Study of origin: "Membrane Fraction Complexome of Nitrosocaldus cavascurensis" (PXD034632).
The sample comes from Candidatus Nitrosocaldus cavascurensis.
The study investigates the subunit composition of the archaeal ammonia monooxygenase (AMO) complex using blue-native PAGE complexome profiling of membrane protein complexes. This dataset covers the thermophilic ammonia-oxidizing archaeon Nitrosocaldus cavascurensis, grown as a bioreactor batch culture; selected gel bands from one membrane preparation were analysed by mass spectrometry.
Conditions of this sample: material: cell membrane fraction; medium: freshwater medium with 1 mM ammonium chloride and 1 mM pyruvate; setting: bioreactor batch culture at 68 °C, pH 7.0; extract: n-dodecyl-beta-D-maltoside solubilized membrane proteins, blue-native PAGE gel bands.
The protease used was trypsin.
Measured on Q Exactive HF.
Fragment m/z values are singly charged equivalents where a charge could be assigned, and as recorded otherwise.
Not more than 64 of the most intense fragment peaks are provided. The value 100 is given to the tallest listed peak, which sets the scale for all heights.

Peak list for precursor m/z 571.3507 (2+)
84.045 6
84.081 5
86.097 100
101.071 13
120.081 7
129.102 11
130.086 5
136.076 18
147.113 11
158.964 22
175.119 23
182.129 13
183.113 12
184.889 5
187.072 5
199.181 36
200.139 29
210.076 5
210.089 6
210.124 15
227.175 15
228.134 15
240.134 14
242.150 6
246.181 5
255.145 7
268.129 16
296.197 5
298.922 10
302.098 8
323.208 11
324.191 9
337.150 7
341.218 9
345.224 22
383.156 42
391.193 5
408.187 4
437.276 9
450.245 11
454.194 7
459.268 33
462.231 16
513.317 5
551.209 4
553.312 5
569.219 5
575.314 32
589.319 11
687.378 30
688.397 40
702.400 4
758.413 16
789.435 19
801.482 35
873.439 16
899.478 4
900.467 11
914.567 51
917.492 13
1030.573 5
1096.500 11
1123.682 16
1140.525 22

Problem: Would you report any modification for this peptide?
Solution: None.

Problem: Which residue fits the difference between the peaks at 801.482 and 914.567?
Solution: Spacing 113.085 -> leucine or isoleucine (L/I), residue mass 113.084.

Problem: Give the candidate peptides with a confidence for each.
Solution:
1) QVILLLASER (99%)

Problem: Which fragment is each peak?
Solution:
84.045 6 imm. E-H2O
84.081 5 n/a
86.097 100 imm. L/I
101.071 13 a(1)
120.081 7 n/a
129.102 11 n/a
130.086 5 n/a
136.076 18 n/a
147.113 11 n/a
158.964 22 n/a
175.119 23 y(1)
182.129 13 n/a
183.113 12 n/a
184.889 5 n/a
187.072 5 n/a
199.181 36 internal IL-CO
200.139 29 a(2)
210.076 5 n/a
210.089 6 n/a
210.124 15 b(2)-H2O
227.175 15 internal IL
228.134 15 b(2)
240.134 14 n/a
242.150 6 n/a
246.181 5 n/a
255.145 7 n/a
268.129 16 n/a
296.197 5 n/a
298.922 10 n/a
302.098 8 n/a
323.208 11 b(3)-H2O
324.191 9 b(3)-NH3
337.150 7 n/a
341.218 9 b(3)
345.224 22 n/a
383.156 42 n/a
391.193 5 y(3)
408.187 4 n/a
437.276 9 b(4)-NH3
450.245 11 n/a
454.194 7 n/a
459.268 33 n/a
462.231 16 y(4)
513.317 5 n/a
551.209 4 n/a
553.312 5 n/a
569.219 5 n/a
575.314 32 y(5)
589.319 11 n/a
687.378 30 n/a
688.397 40 y(6)
702.400 4 n/a
758.413 16 n/a
789.435 19 n/a
801.482 35 y(7)
873.439 16 n/a
899.478 4 n/a
900.467 11 n/a
914.567 51 y(8)
917.492 13 n/a
1030.573 5 n/a
1096.500 11 n/a
1123.682 16 n/a
1140.525 22 n/a

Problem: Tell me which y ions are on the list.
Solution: y1, y3, y4, y5, y6, y7 and y8.